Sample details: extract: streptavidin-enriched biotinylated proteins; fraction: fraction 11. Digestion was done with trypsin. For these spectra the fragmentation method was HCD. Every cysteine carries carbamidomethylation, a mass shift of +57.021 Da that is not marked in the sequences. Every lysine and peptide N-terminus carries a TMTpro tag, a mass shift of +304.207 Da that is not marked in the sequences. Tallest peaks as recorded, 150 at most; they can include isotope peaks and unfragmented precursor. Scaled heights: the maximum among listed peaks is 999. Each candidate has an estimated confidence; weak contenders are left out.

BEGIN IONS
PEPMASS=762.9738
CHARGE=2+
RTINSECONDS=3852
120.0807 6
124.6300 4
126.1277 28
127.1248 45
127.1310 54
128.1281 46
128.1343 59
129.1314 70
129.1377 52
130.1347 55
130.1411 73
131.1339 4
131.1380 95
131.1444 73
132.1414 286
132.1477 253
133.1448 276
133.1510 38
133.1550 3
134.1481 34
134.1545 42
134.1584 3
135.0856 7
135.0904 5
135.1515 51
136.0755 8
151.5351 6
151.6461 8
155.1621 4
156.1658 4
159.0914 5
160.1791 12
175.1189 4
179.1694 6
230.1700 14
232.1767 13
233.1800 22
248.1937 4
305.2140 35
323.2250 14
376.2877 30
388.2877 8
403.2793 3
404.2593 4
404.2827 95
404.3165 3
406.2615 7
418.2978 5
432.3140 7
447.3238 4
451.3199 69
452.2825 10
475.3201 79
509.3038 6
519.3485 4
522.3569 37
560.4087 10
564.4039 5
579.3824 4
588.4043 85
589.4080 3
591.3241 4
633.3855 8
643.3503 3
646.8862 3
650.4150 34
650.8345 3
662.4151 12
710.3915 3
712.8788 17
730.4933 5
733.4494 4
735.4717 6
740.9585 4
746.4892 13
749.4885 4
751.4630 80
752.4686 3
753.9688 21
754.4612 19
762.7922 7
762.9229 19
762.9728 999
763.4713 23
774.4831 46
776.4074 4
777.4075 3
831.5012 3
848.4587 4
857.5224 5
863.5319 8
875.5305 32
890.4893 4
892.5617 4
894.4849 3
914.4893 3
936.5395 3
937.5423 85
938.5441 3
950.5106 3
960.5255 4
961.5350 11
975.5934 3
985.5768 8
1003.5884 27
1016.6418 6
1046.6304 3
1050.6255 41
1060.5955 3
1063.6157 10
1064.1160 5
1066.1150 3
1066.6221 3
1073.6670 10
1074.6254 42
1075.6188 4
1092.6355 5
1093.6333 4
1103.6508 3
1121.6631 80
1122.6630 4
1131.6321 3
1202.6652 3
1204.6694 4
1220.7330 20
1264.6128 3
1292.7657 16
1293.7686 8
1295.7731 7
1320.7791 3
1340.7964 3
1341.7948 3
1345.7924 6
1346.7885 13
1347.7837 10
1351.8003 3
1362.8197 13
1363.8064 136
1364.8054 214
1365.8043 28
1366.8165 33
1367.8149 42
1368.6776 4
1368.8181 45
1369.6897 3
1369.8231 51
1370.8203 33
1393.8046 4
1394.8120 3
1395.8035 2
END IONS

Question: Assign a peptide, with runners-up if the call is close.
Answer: VALWTQAK
How sure: secure

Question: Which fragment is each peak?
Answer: reporter ion = 126.13 | reporter ion = 127.12 | reporter ion = 127.13 | reporter ion = 128.13 | reporter ion = 128.13 | reporter ion = 129.13 | reporter ion = 129.14 | reporter ion = 130.13 | reporter ion = 130.14 | reporter ion = 131.13 | reporter ion = 131.14 | reporter ion = 131.14 | reporter ion = 132.14 | reporter ion = 132.15 | reporter ion = 133.14 | reporter ion = 133.15 | reporter ion = 133.16 | reporter ion = 134.15 | reporter ion = 134.15 | reporter ion = 134.16 | reporter ion = 135.15 | Imm-W = 159.09 | tag ion = 305.21 | a1 = 376.29 | b1 = 404.28 | a2 = 447.32 | y1 = 451.32 | b2 = 475.32 | y2 = 522.36 | a3 = 560.41 | b3 = 588.40 | b3 M+1 = 589.41 | y3-NH3 = 633.39 | y3 = 650.42 | y4-H2O = 733.45 | a4 = 746.49 | y4 = 751.46 | y4 M+1 = 752.47 | prec-H2O++ = 753.97 | prec-NH3++ = 754.46 | prec++ = 762.97 | prec++ M+1 = 763.47 | b4 = 774.48 | b5-H2O = 857.52 | b5 = 875.53 | y5 = 937.54 | y5 M+1 = 938.54 | a6 = 975.59 | b6-H2O = 985.58 | b6 = 1003.59 | a7 = 1046.63 | y6 = 1050.63 | b7 = 1074.63 | y7-H2O = 1103.65 | y7 = 1121.66 | y7 M+1 = 1122.66

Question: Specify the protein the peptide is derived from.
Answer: Ectopic P granules protein 5 homolog (Epg5, Q80TA9), residues 1456 to 1463.

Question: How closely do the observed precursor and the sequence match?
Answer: Against the calculated m/z of 762.9733, the error is +0.6 ppm.

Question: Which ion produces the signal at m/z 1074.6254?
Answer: Identity of m/z 1074.6254: b7 - the first 7 residues (VALWTQA), charge 1+.

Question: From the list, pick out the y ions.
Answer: y1, y2, y3, y4, y5, y6 and y7.